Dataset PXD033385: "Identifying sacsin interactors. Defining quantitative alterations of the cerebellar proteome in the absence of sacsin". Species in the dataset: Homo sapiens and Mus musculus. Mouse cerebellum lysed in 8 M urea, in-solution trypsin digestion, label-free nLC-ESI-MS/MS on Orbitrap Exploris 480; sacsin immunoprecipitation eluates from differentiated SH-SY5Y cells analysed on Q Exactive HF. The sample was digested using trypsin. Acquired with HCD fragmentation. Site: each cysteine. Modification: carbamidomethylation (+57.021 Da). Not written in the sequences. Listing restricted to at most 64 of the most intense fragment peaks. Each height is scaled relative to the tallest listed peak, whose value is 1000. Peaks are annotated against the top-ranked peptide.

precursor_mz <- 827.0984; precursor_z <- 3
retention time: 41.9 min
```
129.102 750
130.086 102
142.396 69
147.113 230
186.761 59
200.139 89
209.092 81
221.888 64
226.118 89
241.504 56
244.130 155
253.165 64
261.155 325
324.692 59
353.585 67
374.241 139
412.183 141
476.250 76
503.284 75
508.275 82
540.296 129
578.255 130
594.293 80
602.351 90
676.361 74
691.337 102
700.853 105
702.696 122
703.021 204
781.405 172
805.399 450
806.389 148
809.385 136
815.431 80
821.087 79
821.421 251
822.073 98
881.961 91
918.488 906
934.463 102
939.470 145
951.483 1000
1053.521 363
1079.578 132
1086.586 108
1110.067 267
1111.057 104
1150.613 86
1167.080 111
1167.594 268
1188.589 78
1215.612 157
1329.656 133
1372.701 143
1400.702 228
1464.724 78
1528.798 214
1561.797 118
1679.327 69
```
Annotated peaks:
- 147.113: y(1)
- 261.155: y(2)
- 374.241: y(3)
- 503.284: y(4)
- 602.351: y(5)
- 951.483: y(8)
- 476.250: y(8)++
- 1079.578: y(9)
- 540.296: y(9)++
- 1150.613: y(10)
- 1464.724: y(13)
- 1561.797: y(14)
- 781.405: y(14)++
- 676.361: b(5)
- 805.399: b(6)
- 918.488: b(7)
- 508.275: b(8)++
- 1086.586: b(9)
- 1215.612: b(10)
- 1329.656: b(11)
- 1400.702: b(12)
- 700.853: b(12)++
- 1528.798: b(13)
- 881.961: b(15)++
- 939.470: b(16)++
- 1053.521: b(18)++
- 1110.067: b(19)++
- 1167.080: b(20)++
- 129.102: y(1)-H2O
- 130.086: y(1)-NH3
- 244.130: y(2)-NH3
- 934.463: y(8)-NH3
- 253.165: b(2)-NH3
- 1372.701: a(12)
- 821.087: prec-H2O+++
- 821.421: prec-NH3+++
- 200.139: internal AK
- 412.183: internal PAEN
- 578.255: internal PHDVE
- 691.337: internal PHDVEI
ID: LRCVFELPAENAKPHDVEINK
Confidence: high, 99%
Precursor error: +1.8 ppm
Matched intensity: 81%
Bonds covered: 15 of 20
Source protein: Vesicle-associated membrane protein-associated protein B (Vapb, Q9QY76)
Organism: Mus musculus
Measured neutral mass: 2478.273 Da
Order not fixed by the main ion series: L1-F5, P14-H15